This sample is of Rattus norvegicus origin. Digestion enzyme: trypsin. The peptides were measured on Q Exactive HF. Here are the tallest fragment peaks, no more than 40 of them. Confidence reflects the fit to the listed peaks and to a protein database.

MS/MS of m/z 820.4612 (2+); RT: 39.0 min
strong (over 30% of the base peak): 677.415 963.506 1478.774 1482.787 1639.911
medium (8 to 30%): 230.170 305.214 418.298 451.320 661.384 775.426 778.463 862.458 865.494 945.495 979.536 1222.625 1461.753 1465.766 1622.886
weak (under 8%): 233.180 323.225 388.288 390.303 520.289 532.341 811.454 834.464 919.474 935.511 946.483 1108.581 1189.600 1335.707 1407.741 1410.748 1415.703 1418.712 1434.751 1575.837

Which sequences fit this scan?
[TMTpro]-LNENSTPEK[TMTpro] [very strong]

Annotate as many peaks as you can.
1639.911 [parent], 677.415 [y(3)], 963.506 [b(6)], 418.298 [b(1)], 451.320 [y(1)], 862.458 [b(5)], 775.426 [b(4)], 305.214 [cleaved tag], 778.463 [y(4)], 661.384 [b(3)], 1222.625 [y(8)], 945.495 [b(6)-H2O], 865.494 [y(5)], 979.536 [y(6)], 532.341 [b(2)], 1189.600 [b(8)], 390.303 [a(1)], 935.511 [a(6)], 811.454 [parent-H2O++], 834.464 [a(5)], 1108.581 [y(7)], 946.483 [b(6)-NH3]

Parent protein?
Sodium channel protein type 2 subunit alpha (Scn2a, P04775), residues 1954 to 1962.

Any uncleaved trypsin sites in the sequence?
Zero missed sites.

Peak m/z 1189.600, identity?
Assignment for m/z 1189.600: b(8), i.e. the first 8 residues (LNENSTPE), charge 1+.